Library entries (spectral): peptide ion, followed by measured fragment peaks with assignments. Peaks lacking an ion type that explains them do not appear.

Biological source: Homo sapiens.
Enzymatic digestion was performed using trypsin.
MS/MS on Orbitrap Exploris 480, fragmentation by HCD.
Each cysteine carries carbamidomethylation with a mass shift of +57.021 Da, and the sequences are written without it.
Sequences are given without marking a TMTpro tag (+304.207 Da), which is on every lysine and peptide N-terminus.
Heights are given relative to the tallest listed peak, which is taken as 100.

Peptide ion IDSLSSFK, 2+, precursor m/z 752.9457
[120.081, 66] immonium F
[305.214, 97] intact tag
[390.303, 18] a1
[418.298, 47] b1
[451.319, 100] y1
[533.324, 41] b2
[598.387, 21] y2
[620.355, 21] b3
[685.420, 24] y3
[705.445, 9] a4
[733.440, 25] b4
[772.451, 31] y4
[820.474, 16] b5
[885.535, 9] y5
[889.493, 7] b6-H2O
[907.504, 15] b6
[972.569, 25] y6
[1036.563, 11] b7-H2O
[1054.578, 8] b7
[1087.595, 22] y7
Probability: 0.99

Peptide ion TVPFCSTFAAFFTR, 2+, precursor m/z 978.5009
[120.081, 32] immonium F
[158.092, 4] y1-NH3
[169.133, 4] int VP-CO
[175.119, 24] y1
[197.128, 5] int VP
[217.133, 4] int PF-CO
[245.127, 3] int PF
[249.123, 3] int TF
[259.139, 3] y2-NH3
[305.214, 20] intact tag
[378.266, 9] a1
[405.158, 7] int PFC
[406.207, 3] y3-NH3
[406.261, 65] b1
[423.234, 5] y3
[477.335, 16] a2
[487.319, 10] b2-H2O
[505.330, 41] b2
[570.302, 4] y4
[641.339, 5] y5
[712.376, 6] y6
[749.449, 9] b4
[859.444, 7] y7
[909.484, 3] b5
[960.487, 6] y8
[969.497, 4] prec-H2O++
[1047.523, 10] y9
[1079.546, 3] b7-H2O
[1097.569, 4] b7
[1207.554, 11] y10
[1315.662, 3] b9
[1354.623, 8] y11
[1386.711, 3] b10
[1434.655, 4] y12-NH3
[1451.675, 100] y12
[1550.744, 19] y13
Probability: 0.99

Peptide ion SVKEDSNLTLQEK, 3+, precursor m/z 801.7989
[305.214, 50] intact tag
[392.245, 26] b1
[451.319, 87] y1
[462.310, 11] b3++
[491.313, 12] b2
[526.833, 11] b4++
[562.351, 9] y2-H2O
[580.361, 72] y2
[584.346, 84] b5++
[627.862, 10] b6++
[675.877, 8] b7-H2O++
[684.883, 100] b7++
[690.413, 9] y3-H2O
[691.393, 29] y3-NH3
[708.420, 84] y3
[741.425, 66] b8++
[782.943, 50] b9-H2O++
[791.948, 66] b9++
[795.795, 16] prec-H2O+++
[796.126, 34] prec-NH3+++
[821.503, 69] y4
[839.485, 22] b10-H2O++
[848.490, 26] b10++
[904.542, 5] y5-H2O
[912.519, 23] b11++
[922.550, 60] y5
[977.042, 19] b12++
[1035.635, 21] y6
[1052.656, 8] b4
[1149.674, 8] y7
[1167.686, 22] b5
[1236.711, 38] y8
[1351.739, 16] y9
[1368.760, 14] b7
[1480.774, 8] y10
[1481.837, 8] b8
[1582.882, 7] b9
[1695.972, 6] b10
Probability: 0.99